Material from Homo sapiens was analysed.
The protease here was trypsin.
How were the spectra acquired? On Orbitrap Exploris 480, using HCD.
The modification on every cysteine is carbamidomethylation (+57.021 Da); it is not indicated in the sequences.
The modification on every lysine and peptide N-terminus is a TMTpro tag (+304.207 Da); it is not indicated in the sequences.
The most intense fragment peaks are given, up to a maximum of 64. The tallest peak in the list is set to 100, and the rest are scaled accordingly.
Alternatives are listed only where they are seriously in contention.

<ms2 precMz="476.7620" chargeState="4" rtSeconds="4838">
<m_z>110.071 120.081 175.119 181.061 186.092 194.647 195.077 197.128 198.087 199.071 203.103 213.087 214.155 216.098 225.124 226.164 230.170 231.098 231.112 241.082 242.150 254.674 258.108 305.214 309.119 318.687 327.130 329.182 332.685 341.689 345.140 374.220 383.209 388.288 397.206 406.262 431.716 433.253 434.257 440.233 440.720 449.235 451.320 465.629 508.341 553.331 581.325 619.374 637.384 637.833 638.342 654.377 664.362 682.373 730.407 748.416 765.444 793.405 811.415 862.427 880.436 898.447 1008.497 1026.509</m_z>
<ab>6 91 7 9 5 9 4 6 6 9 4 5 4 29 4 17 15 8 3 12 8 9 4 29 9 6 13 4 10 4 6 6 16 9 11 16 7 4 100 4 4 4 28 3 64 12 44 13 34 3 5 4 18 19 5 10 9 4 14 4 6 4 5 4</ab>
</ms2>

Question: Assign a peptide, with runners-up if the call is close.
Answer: EFTESQLQEGK, 99%

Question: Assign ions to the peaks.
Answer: [(451.320, "y1"), (226.164, "y1++"), (508.341, "y2"), (254.674, "y2++"), (637.384, "y3"), (765.444, "y4"), (434.257, "b1"), (581.325, "b2"), (682.373, "b3"), (811.415, "b4"), (898.447, "b5"), (1026.509, "b6"), (619.374, "y3-H2O"), (748.416, "y4-NH3"), (374.220, "y4-H2O++"), (664.362, "b3-H2O"), (793.405, "b4-H2O"), (880.436, "b5-H2O"), (1008.497, "b6-H2O"), (406.262, "a1"), (553.331, "a2"), (654.377, "a3"), (198.087, "int. SQ-H2O"), (203.103, "int. TE-CO"), (213.087, "int. TE-H2O"), (214.155, "int. QL-CO"), (216.098, "int. SQ"), (231.098, "int. TE"), (242.150, "int. QL"), (258.108, "int. QE"), (327.130, "int. ESQ-H2O"), (329.182, "int. SQL"), (345.140, "int. ESQ"), (120.081, "immonium F"), (305.214, "intact tag")]